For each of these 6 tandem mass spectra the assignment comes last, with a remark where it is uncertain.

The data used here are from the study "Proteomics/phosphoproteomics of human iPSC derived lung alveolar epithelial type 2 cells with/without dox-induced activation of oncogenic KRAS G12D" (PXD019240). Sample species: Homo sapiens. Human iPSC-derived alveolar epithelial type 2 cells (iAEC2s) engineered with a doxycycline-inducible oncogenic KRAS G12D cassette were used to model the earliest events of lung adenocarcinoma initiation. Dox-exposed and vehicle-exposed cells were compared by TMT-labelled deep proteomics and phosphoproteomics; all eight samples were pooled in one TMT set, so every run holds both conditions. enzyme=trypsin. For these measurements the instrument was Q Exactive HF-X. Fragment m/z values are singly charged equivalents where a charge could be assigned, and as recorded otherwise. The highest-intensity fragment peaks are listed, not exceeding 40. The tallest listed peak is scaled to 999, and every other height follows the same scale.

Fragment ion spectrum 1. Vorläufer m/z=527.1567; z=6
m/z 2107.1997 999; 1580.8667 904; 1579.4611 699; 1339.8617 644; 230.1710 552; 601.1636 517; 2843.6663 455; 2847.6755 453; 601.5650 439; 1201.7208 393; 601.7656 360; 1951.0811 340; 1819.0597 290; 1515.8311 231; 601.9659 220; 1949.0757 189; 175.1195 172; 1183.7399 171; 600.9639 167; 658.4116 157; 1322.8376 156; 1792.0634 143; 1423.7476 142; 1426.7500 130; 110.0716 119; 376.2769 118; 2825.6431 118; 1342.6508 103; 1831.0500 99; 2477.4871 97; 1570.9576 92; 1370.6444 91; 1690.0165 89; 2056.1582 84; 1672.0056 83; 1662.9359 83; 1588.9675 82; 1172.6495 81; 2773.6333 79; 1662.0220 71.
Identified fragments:
mz,ion
376.2769,y1 +K[+229.1629]
658.4116,y4 +PGQ
1339.8617,y8
1831.0500,y13
2056.1582,y15 +PQ
1588.9675,b9
1690.0165,b10 +T
1819.0597,b11 +E
1322.8376,y8-NH3
1570.9576,b9-H2O
1672.0056,b10-H2O
1662.0220,a10
1579.4611,parent^2
230.1710,cleaved tag
Proposed peptide: [+229.1629]-SAK[+229.1629]K[+229.1629]PQSSSTEPARK[+229.1629]PGQK[+229.1629], 0.90
Mods: a TMT 6/10/11-plex tag on the N-terminus, a TMT 6/10/11-plex tag on K3, a TMT 6/10/11-plex tag on K4, a TMT 6/10/11-plex tag on K15 and a TMT 6/10/11-plex tag on K19 | Share of listed intensity explained: 31% | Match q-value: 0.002 | Taxon: Homo sapiens

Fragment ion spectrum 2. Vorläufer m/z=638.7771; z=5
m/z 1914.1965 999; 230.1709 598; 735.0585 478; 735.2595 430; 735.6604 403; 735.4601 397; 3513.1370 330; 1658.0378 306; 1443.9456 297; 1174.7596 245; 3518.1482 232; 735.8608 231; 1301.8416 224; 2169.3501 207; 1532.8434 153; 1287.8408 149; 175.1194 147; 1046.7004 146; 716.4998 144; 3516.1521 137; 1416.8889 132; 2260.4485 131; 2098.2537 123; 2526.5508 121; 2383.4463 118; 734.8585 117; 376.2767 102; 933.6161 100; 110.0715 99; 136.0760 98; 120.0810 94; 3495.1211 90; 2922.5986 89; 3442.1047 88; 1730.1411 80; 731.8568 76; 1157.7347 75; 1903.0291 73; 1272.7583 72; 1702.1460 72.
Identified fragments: -
Proposed peptide: no peptide assigned

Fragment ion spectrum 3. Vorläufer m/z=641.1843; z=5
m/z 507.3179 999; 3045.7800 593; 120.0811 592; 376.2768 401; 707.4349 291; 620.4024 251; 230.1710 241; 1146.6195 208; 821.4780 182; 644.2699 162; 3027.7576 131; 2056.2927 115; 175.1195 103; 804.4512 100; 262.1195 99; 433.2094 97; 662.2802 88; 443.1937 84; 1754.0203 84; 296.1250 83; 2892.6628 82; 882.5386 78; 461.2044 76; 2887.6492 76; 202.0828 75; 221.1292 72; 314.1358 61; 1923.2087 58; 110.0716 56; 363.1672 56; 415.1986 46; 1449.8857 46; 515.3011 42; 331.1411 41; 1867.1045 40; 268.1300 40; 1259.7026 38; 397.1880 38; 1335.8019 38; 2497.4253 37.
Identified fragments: -
Proposed peptide: no reliable match

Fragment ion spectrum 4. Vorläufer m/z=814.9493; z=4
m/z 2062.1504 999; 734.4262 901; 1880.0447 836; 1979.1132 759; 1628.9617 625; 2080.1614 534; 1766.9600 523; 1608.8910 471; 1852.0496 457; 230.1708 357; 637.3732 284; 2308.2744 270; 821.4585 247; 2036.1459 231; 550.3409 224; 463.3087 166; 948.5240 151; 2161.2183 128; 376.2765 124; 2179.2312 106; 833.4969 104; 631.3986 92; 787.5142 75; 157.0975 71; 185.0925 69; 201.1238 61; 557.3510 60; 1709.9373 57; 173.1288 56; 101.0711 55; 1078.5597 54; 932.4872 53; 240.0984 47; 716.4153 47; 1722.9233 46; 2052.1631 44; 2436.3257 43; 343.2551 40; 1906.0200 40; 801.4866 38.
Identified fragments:
mz,ion
376.2765,y1 +K[+229.1629]
463.3087,y2 +S
550.3409,y3 +S
637.3732,y4 +S
734.4262,y5 +P
821.4585,y6 +S
1078.5597,y8 +EQ
833.4969,b3 +[+229.1629]-MK[+229.1629]D
948.5240,b4 +D
1608.8910,b8
1709.9373,b9 +T
1766.9600,b10 +G
1880.0447,b11 +I
1979.1132,b12 +V
2080.1614,b13 +T
2179.2312,b14 +V
2308.2744,b15 +E
2436.3257,b16 +Q
716.4153,y5-H2O
932.4872,y7-NH3
2062.1504,b13-H2O
2161.2183,b14-H2O
1852.0496,a11
2052.1631,a13
157.0975,int(SP-CO)
173.1288,int(VT-CO)
185.0925,int(SP)
201.1238,int(VT)
101.0711,imm Q
230.1708,cleaved tag
Proposed peptide: [+229.1629]-MK[+229.1629]DDSK[+229.1629]TDTGIVTVEQSPSSSK[+229.1629], 0.99
Mods: a TMT 6/10/11-plex tag on the N-terminus, a TMT 6/10/11-plex tag on K2, a TMT 6/10/11-plex tag on K6 and a TMT 6/10/11-plex tag on K22 | Share of listed intensity explained: 86% | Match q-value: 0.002 | Taxon: Homo sapiens

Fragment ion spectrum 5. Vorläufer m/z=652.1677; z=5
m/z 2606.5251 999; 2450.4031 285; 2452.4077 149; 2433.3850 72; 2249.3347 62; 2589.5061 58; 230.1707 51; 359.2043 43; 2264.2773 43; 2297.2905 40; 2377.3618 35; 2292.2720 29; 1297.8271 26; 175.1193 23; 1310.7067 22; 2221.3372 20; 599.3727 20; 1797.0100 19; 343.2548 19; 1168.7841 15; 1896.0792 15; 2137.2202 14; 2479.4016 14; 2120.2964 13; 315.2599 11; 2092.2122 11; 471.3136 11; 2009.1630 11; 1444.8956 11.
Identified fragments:
mz,ion
230.1707,cleaved tag
Proposed peptide: [+229.1629]-TLDLSNNQLSEIPAELADC[+57.0215]PK[+229.1629]LK[+229.1629], 0.45; or [+229.1629]-LAGPFPATHYSTLC[+57.0215]K[+229.1629]PAPLTGTLEVR via the M+1 peak, 0.15; or something unlisted, 0.40
Different peptides fit this precursor.

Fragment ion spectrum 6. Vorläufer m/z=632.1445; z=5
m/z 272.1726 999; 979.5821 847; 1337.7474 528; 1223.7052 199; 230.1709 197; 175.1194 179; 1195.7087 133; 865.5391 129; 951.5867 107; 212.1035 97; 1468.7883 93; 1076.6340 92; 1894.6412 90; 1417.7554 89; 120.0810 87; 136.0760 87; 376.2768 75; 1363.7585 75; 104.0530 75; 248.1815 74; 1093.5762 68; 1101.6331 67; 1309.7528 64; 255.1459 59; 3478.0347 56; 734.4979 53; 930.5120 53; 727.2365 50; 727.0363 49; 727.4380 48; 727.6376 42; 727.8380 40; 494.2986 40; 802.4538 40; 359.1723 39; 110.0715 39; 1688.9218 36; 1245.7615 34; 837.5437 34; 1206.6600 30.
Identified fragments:
mz,ion
175.1194,y1 +R
272.1726,y2 +P
1688.9218,y12
734.4979,b2 +[+229.1629]-K[+229.1629]F
865.5391,b3 +M
979.5821,b4 +N
1076.6340,b5 +P
1223.7052,b6 +F
1337.7474,b7 +N
1468.7883,b8 +M
255.1459,y2-NH3
837.5437,a3
951.5867,a4
1195.7087,a6
1309.7528,a7
212.1035,int(NP)
359.1723,int(NPF)
104.0530,imm M
120.0810,imm F
136.0760,imm Y
230.1709,cleaved tag
Proposed peptide: [+229.1629]-K[+229.1629]FMNPFNMPNLYQK[+229.1629]LESDPR, 0.90
Mods: a TMT 6/10/11-plex tag on the N-terminus, a TMT 6/10/11-plex tag on K1 and a TMT 6/10/11-plex tag on K14 | Share of listed intensity explained: 80% | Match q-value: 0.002 | Taxon: Homo sapiens